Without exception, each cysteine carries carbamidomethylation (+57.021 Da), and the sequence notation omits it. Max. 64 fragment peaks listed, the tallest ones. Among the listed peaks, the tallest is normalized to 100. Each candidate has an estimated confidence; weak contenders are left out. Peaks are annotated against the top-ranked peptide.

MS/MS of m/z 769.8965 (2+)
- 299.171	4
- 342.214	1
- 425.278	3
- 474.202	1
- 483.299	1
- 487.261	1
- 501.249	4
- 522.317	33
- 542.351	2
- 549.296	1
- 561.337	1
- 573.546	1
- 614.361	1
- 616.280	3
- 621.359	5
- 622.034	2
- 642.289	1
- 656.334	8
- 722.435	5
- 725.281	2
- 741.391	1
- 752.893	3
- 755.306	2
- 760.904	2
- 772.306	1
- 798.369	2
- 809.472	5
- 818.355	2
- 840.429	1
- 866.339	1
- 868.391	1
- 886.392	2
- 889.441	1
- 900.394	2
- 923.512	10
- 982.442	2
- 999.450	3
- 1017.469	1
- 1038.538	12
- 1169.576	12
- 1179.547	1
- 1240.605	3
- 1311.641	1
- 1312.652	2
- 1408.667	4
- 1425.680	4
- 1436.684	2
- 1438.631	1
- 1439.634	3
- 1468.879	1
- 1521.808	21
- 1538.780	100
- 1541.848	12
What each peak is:
- 1538.780: prec
- 522.317: y4
- 1038.538: y9
- 1169.576: y10
- 923.512: y8
- 656.334: y12^2
- 809.472: y7
- 722.435: y6
- 501.249: b5
- 1425.680: y13
- 299.171: b3
- 1408.667: y13-NH3
- 1240.605: y11
- 999.450: b10-H2O
- 616.280: b6
- 900.394: b9-H2O
- 1017.469: b10
- 1311.641: y12
Best candidate: INAAMDNSTVPHLR [almost certain]
Modified residues: none
Elemental formula: C64H107N21O21S
Share of listed intensity explained: 70%
Measured neutral mass: 1537.778 Da
Order taken from the database: T9-V10, P11-R14

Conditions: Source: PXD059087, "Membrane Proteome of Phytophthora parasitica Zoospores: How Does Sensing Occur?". The sample derives from Phytophthora nicotianae. Flagella and cell bodies separated, membrane proteins enriched (Mem-PER kit), SDS-PAGE gel bands trypsin-digested, C18 desalted; nanoElute C18 Aurora column, timsTOF Pro, positive DDA-PASEF, PEAKS label-free quantification. Experimental condition: material: zoospore flagella membrane fraction; time: zoospore stage; medium: V8 liquid medium, then 2% water agar for 7 days, zoospores released in water; extract: membrane-enriched (Mem-PER), SDS-PAGE gel band in-gel tryptic digest. Digestion was done with trypsin. The instrument was timsTOF Pro.